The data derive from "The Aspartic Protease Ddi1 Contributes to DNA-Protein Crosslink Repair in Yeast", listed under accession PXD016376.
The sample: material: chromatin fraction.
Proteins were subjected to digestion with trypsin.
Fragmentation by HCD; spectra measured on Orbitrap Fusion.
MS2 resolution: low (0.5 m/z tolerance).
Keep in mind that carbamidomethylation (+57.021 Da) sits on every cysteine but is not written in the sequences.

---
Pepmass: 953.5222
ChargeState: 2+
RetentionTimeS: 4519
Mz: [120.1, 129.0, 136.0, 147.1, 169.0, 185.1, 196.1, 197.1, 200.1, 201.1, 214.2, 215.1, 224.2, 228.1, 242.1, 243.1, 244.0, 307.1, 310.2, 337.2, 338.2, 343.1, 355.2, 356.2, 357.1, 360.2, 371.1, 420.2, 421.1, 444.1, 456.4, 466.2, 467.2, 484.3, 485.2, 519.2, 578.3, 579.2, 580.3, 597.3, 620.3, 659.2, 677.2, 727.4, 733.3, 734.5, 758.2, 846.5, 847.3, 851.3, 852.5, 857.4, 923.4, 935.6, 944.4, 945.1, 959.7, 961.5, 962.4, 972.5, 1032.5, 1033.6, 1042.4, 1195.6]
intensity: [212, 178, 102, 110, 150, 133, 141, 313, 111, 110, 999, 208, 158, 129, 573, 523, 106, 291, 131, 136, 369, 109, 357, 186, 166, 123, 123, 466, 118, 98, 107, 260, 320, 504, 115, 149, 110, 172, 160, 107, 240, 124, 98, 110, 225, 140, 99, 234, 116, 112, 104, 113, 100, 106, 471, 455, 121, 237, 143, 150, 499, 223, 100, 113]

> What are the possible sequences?
QILEINYADILTVLCK
Reliability: secure

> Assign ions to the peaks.
214.2: a2, 242.1: b2, 484.3: b4, 1032.5: y9, 944.4: precursor-H2O++, 420.2: y3, 338.2: b3-NH3, 355.2: b3, 467.2: b4-NH3, 307.1: y2, 466.2: b4-H2O, 620.3: y5, 961.5: y8, 846.5: y7, 733.3: y6, 1033.6: y9 iso1, 129.0: y1-H2O, 224.2: b2-H2O, 519.2: y4, 962.4: y8 iso1, 734.5: y6 iso1, 337.2: b3-H2O, 421.1: y3 iso1, 847.3: y7 iso1, 485.2: b4 iso1, 857.4: b7-NH3, 1195.6: y10, 147.1: y1, 597.3: b5, 136.0: imm Y

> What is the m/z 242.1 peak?
The peak at m/z 242.1 comes from b2, that is, the first 2 residues (QI), charge 1+.

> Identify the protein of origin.
Transposon Ty2-C Gag polyprotein (TY2A-C, P25383), residues 235 to 250 (other genes whose proteins hold it: 13).

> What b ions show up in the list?
b2, b3, b4 and b5.